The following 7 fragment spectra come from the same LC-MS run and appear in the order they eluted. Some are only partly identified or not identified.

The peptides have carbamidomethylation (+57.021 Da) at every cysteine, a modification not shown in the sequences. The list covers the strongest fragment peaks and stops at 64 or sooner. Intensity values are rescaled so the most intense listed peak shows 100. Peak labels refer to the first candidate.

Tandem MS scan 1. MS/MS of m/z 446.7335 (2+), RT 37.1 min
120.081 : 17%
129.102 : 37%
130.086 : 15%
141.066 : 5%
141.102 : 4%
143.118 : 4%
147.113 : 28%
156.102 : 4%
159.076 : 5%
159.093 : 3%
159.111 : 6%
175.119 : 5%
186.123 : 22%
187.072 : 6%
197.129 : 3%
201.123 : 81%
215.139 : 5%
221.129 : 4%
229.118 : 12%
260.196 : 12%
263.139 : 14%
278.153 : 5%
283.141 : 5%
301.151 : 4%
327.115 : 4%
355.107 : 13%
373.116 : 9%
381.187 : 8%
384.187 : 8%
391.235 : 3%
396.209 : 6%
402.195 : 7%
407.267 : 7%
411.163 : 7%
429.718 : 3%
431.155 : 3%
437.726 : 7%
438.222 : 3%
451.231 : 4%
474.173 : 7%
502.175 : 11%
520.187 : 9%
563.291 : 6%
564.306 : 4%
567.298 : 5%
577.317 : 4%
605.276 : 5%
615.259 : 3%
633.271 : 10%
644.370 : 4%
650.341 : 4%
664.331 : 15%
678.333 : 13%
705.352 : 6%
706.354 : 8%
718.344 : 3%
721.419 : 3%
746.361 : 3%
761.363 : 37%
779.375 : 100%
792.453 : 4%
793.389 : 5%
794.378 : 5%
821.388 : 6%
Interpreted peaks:
147.11,y1 +K
260.20,y2 +L
407.27,y3 +F
567.30,y4 +C
650.34,y5 +T[-18.0106]
779.38,y6 +E
633.27,b5
746.36,b6 +L
129.10,y1-H2O
130.09,y1-NH3
761.36,y6-H2O
381.19,y6-H2O²⁺
615.26,b5-H2O
215.14,a2
605.28,a5
437.73,precursor-H2O²⁺
438.22,precursor-NH3²⁺
355.11,ET[-18.0106]C-H2O internal
373.12,ET[-18.0106]C internal
520.19,ET[-18.0106]CF internal
120.08,imm. F
Suggested sequence: LET[-18.0106]CFLK 0.80; LE[-18.0106]TCFLK 0.10
These differ only in where the modification sits.

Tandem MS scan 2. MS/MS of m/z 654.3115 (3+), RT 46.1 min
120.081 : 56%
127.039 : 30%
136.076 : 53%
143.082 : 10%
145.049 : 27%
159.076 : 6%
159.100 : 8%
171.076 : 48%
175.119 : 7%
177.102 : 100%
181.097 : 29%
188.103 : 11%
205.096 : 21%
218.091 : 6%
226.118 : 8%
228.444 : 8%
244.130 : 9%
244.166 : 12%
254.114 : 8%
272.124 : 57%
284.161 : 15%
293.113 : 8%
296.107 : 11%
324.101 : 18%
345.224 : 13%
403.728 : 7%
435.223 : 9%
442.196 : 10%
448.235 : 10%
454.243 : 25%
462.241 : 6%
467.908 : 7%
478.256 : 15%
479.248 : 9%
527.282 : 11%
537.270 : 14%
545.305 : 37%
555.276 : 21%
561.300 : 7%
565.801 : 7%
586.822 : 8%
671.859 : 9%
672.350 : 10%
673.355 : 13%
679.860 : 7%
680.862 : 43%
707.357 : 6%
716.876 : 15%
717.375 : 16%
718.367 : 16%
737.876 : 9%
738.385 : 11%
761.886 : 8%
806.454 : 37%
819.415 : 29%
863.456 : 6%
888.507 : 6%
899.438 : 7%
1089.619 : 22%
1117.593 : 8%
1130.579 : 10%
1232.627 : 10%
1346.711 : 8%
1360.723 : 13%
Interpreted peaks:
244.17,y2 +PK
561.30,y5 +PGY
1117.59,y10
1232.63,y11 +D
673.36,y12²⁺ +L
737.88,y13²⁺ +E
819.42,y14²⁺ +Y
899.44,y15²⁺ +C
324.10,b2 +YC
296.11,a2
136.08,imm. Y
738.39,y13²⁺ M+1
Suggested sequence: YCYELDETAVRPGYPK 0.90
Mass error: +4.6 ppm
Backbone bonds with an ion: 8 of 15
Specificity: one end was not made by the enzyme

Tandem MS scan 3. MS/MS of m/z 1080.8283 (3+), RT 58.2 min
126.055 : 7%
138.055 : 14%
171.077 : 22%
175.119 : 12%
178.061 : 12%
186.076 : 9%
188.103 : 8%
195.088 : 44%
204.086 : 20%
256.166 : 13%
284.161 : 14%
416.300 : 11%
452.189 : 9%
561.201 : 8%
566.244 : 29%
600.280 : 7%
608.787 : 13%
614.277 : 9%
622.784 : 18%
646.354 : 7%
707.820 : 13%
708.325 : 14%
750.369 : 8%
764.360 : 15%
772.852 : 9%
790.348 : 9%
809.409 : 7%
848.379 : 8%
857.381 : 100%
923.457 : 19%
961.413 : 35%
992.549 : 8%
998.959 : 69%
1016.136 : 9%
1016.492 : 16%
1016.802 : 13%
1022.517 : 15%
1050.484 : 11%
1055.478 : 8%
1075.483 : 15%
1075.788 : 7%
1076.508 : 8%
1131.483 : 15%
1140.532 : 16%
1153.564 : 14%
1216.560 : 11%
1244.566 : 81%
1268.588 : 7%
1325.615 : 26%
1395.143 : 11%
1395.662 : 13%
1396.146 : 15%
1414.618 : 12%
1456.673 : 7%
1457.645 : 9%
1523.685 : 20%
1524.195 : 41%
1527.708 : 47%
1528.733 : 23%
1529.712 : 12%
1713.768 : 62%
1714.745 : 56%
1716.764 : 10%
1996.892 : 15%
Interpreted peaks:
175.12,y1 +R
416.30,y3 +IK
646.35,y5 +DD
809.41,y6 +Y
923.46,y7 +N
1022.52,y8 +V
1153.56,y9 +M
1268.59,y10 +D
1325.62,y11 +G
1456.67,y12 +M
1713.77,y15 +P[+15.9949]GS
857.38,y15²⁺
1996.89,y18 +P[+15.9949]GL
998.96,y18²⁺
1140.53,y21²⁺ +P[+15.9949]GL
1395.14,y27²⁺
1523.69,y30²⁺ +P[+15.9949]GS
1016.14,y30³⁺
195.09,b2 +GH
452.19,b5 +P[+15.9949]GS
790.35,b9
961.41,b11 +GN
1131.48,b13 +P[+15.9949]G
566.24,b13²⁺
1244.57,b14 +L
622.78,b14²⁺
1414.62,b16 +P[+15.9949]G
707.82,b16²⁺
1527.71,b17 +L
764.36,b17²⁺
848.38,y15-H2O²⁺
1075.48,y20-NH3²⁺
614.28,b14-NH3²⁺
171.08,P[+15.9949]G internal
284.16,P[+15.9949]GL internal
561.20,P[+15.9949]GSMGD internal
708.33,b16²⁺ M+1
1524.20,y30²⁺ M+1
Suggested sequence: GHP[+15.9949]GSP[+15.9949]GPAGNP[+15.9949]GLP[+15.9949]GLP[+15.9949]GSMGDMVNYDDIKR 0.65

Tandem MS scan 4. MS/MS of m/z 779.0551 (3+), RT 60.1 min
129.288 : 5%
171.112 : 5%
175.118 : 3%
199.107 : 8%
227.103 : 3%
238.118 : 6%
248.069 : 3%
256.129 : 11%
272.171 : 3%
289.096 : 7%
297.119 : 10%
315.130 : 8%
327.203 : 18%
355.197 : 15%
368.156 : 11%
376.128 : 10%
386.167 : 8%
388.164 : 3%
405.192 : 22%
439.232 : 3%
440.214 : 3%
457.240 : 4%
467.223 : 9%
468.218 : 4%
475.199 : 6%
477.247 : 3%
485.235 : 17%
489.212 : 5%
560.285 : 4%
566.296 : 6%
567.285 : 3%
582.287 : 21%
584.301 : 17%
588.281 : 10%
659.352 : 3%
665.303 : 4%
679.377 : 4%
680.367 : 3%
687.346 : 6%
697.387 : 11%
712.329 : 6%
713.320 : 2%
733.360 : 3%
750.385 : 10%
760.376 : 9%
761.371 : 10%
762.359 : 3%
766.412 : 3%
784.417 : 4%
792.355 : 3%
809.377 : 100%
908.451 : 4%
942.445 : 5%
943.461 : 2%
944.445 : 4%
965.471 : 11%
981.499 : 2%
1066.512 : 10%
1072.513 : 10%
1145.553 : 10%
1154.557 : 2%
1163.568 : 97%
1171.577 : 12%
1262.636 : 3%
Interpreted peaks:
175.12,y1 +R
712.33,y6
809.38,y7 +P
405.19,y7²⁺
908.45,y8 +V
965.47,y9 +G
1066.51,y10 +T
1163.57,y11 +P
582.29,y11²⁺
1262.64,y12 +V
315.13,b3 +EGQ
386.17,b4 +A
485.24,b5 +V
584.30,b6 +V
697.39,b7 +L
784.42,b8 +S
944.45,b9 +C
1072.51,b10 +Q
1171.58,b11 +V
792.36,y7-NH3
1145.55,y11-H2O
297.12,b3-H2O
368.16,b4-H2O
467.22,b5-H2O
566.30,b6-H2O
679.38,b7-H2O
680.37,b7-NH3
766.41,b8-H2O
1154.56,b11-NH3
457.24,a5
171.11,AV internal
199.11,PT internal
227.10,PE internal
238.12,PTG-H2O internal
248.07,SC internal
256.13,PTG internal
289.10,CQ internal
355.20,VPTG internal
376.13,SCQ internal
388.16,CQV internal
475.20,SCQV internal
489.21,LSCQ internal
Suggested sequence: EGQAVVLSCQVPTGVPEGTSYR via the M+1 peak 0.99
Backbone bonds with an ion: 15 of 21

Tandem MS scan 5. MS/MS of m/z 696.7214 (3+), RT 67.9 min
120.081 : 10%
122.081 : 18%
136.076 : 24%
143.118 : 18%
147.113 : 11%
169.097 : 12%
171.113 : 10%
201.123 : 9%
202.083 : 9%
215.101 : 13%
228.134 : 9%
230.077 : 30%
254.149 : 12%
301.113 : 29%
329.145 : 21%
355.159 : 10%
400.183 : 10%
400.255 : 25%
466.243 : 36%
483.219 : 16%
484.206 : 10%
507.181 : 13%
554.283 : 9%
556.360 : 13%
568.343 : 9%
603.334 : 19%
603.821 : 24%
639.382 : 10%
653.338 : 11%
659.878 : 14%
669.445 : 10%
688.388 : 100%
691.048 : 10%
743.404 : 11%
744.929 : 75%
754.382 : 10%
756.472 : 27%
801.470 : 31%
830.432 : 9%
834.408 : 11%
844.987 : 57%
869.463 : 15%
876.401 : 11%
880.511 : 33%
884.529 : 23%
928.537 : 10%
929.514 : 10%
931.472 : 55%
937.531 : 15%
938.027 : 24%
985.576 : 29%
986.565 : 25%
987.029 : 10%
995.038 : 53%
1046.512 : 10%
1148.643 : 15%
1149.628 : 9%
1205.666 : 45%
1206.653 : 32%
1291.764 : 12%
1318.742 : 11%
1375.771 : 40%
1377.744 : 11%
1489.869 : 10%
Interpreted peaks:
147.11,y1 +K
400.26,y4 +PGV
556.36,y5 +R
669.45,y6 +L
756.47,y7 +S
884.53,y8 +Q
985.58,y9 +T
1148.64,y10 +Y
1205.67,y11 +G
603.33,y11²⁺
1318.74,y12 +L
659.88,y12²⁺
1375.77,y13 +G
688.39,y13²⁺
744.93,y14²⁺ +I
801.47,y15²⁺ +L
844.99,y16²⁺ +S
880.51,y17²⁺ +A
937.53,y18²⁺ +N
995.04,y19²⁺ +N[+0.9840]
215.10,b2 +VN[+0.9840]
329.15,b3 +N
400.18,b4 +A
691.05,precursor-NH3³⁺
143.12,IG-CO internal
171.11,IG internal
201.12,SL internal
202.08,N[+0.9840]N-CO internal
228.13,GLG internal
230.08,N[+0.9840]N internal
254.15,PGV internal
301.11,N[+0.9840]NA internal
136.08,imm. Y
938.03,y18²⁺ M+1
Suggested sequence: VN[+0.9840]NASLIGLGYTQSLRPGVK 0.98
Mass error: +2.3 ppm
Backbone bonds with an ion: 17 of 19

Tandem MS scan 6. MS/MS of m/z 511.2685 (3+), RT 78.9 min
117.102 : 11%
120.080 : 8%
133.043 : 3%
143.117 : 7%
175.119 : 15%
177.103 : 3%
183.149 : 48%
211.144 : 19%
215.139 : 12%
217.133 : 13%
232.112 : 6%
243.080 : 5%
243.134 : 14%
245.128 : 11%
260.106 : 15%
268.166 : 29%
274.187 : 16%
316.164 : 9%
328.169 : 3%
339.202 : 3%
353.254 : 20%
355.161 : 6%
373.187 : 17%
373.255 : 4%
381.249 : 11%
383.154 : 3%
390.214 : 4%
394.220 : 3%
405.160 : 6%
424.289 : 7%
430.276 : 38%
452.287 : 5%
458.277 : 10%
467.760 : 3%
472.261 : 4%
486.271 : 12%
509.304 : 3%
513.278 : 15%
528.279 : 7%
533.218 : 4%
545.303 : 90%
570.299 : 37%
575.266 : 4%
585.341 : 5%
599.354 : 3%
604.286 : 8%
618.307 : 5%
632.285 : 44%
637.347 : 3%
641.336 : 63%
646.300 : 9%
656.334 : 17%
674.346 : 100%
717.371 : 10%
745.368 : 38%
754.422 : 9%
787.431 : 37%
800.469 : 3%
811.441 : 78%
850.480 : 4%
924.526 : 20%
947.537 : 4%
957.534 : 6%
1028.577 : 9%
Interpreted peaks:
175.12,y1 +R
274.19,y2 +V
373.26,y3 +V
430.28,y4 +G
545.30,y5 +N[+0.9840]
674.35,y6 +E
787.43,y7 +L
394.22,y7²⁺
957.53,y9 +GI
1028.58,y10 +A
260.11,b2 +VC
575.27,b5 +PFA
632.29,b6 +G
745.37,b7 +I
528.28,y5-NH3
656.33,y6-H2O
232.11,a2
604.29,a6
717.37,a7
215.14,LE-CO internal
217.13,PF-CO internal
243.13,LE internal
245.13,PF internal
316.16,PFA internal
373.19,PFAG internal
405.16,CPF internal
486.27,PFAGI internal
599.35,PFAGIL internal
120.08,imm. F
133.04,imm. C(cam)
Suggested sequence: VCPFAGILEN[+0.9840]GVVR 0.99
Mass error: -1.8 ppm
Backbone bonds with an ion: 11 of 13

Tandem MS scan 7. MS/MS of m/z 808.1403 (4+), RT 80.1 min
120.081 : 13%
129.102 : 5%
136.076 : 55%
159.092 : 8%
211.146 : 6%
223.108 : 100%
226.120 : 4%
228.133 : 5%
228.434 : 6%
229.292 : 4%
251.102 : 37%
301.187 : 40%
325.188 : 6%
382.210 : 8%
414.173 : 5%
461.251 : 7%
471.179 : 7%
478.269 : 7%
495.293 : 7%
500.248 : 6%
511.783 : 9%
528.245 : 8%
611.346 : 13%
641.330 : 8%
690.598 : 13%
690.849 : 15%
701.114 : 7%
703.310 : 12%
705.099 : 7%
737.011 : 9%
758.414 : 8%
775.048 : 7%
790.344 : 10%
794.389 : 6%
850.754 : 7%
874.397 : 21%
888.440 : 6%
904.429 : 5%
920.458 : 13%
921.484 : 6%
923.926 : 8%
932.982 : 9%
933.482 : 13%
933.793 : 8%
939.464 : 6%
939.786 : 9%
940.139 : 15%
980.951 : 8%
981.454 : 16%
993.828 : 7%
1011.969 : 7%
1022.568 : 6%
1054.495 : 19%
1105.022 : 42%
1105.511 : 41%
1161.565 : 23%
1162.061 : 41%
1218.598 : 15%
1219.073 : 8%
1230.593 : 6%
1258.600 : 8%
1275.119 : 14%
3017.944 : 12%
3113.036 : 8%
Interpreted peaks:
301.19,y3 +PGK
611.35,y6 +PNV
758.41,y7 +F
874.40,y15²⁺
923.93,y16²⁺ +V
980.95,y17²⁺ +N
1054.50,y18²⁺ +F
1105.02,y19²⁺ +T
737.01,y19³⁺
1161.57,y20²⁺ +L
1275.12,y22²⁺ +NL
939.46,y25³⁺ +GPL
993.83,y26³⁺ +Y
251.10,b2 +SY
414.17,b3 +Y
471.18,b4 +G
920.46,b16²⁺
129.10,y1-H2O
1258.60,y11-H2O
223.11,a2
211.15,PL internal
228.13,LN internal
325.19,PLN internal
382.21,GPLN internal
120.08,imm. F
136.08,imm. Y
981.45,y17²⁺ M+1
1162.06,y20²⁺ M+1
Suggested sequence: SYYGPLNLLTFNVGYHNEHHDFPNVPGK 0.99
Mass error: -3.0 ppm
Backbone bonds with an ion: 14 of 27
Specificity: one end was not made by the enzyme

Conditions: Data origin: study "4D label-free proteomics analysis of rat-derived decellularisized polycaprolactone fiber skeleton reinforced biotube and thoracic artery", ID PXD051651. Taxon: Rattus norvegicus. Conditions of this sample: material: decellularized polycaprolactone fiber reinforced biotube. The proteins were cleaved with trypsin. Mass spectrometer: Orbitrap Fusion. Fragmentation method: HCD.